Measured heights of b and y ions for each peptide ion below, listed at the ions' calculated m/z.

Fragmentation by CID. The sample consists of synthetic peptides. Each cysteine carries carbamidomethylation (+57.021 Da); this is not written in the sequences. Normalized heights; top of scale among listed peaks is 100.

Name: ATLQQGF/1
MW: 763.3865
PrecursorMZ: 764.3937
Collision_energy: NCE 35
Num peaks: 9
223.108 3 y2
286.176 3 b3
351.166 32 y3
414.235 36 b4
479.225 28 y4
542.293 100 b5
592.309 41 y5
599.315 56 b6
693.357 2 y6

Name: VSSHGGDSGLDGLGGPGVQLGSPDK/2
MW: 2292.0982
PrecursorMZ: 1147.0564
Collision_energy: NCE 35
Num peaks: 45
359.193 5 y3
411.199 2 b4
446.225 3 y4
468.220 2 b5
503.246 7 y5
525.242 1 b6
616.330 9 y6
640.269 20 b7
727.301 13 b8
744.389 8 y7
784.322 3 b9
843.457 3 y8
895.937 2 b20 2+
897.406 12 b10
900.479 2 y9
913.450 1 y20 2+
941.961 2 y21 2+
967.964 2 b22 2+
997.531 25 y10
1010.490 15 y22 2+
1012.433 85 b11
1054.553 38 y11
1069.454 7 b12
1074.004 9 b24 2+
1097.522 6 y24 2+
1111.574 54 y12
1182.539 35 b13
1224.658 6 y13
1239.560 19 b14
1281.680 100 y14
1296.582 23 b15
1393.634 2 b16
1396.707 18 y15
1450.656 3 b17
1509.791 5 y16
1549.724 23 b18
1566.812 10 y17
1653.844 38 y18
1677.783 14 b19
1768.871 3 y19
1790.867 15 b20
1825.893 7 y20
1847.888 6 b21
1882.914 18 y21
1934.920 14 b22

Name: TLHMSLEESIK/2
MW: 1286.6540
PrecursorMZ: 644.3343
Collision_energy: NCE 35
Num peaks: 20
347.229 3 y3
352.198 8 b3
403.219 2 y7 2+
476.271 3 y4
483.238 5 b4
514.740 2 b9 2+
537.268 100 y9 2+
570.270 2 b5
571.282 2 b10 2+
593.810 2 y10 2+
605.314 8 y5
683.354 2 b6
718.398 4 y6
805.430 20 y7
812.397 3 b7
936.471 19 y8
941.440 2 b8
1028.472 2 b9
1073.530 5 y9
1141.556 1 b10

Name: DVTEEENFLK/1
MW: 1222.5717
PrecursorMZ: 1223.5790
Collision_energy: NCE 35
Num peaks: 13
407.265 6 y3
445.193 2 b4
521.308 27 y4
574.235 9 b5
650.351 25 y5
703.278 14 b6
779.393 29 y6
817.321 13 b7
908.436 11 y7
964.389 100 b8
1009.484 28 y8
1077.474 19 b9
1108.552 63 y9

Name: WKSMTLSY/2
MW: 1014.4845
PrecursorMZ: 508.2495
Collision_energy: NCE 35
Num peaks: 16
182.081 85 y1
269.113 79 y2
315.182 28 b2
374.197 2 b6 2+
382.197 11 y3
402.214 15 b3
415.210 6 y7 2+
417.713 38 b7 2+
483.245 18 y4
533.254 17 b4
614.285 2 y5
634.302 15 b5
701.317 38 y6
747.386 84 b6
829.412 11 y7
834.418 100 b7